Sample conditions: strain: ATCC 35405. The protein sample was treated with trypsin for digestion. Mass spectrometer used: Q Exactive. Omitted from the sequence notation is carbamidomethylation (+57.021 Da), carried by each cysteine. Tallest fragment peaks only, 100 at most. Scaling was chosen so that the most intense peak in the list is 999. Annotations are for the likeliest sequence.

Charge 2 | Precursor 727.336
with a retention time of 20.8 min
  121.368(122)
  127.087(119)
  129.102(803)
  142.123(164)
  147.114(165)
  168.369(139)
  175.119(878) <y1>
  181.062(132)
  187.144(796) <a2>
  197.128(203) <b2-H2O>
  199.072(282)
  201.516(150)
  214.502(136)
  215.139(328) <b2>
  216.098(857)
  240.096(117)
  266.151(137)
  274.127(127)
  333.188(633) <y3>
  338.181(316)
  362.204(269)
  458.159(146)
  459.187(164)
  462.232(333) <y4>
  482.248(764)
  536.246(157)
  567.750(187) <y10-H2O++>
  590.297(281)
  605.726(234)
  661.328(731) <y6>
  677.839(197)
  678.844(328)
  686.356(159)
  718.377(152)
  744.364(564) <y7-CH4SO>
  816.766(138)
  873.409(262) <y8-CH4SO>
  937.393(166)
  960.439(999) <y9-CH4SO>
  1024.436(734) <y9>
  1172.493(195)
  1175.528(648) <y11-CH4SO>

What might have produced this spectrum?
LTSQSEM[Oxidation]AQEASR
Confidence: firm

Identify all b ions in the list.
b2.

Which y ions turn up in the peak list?
y1, y3, y4, y6 and y9.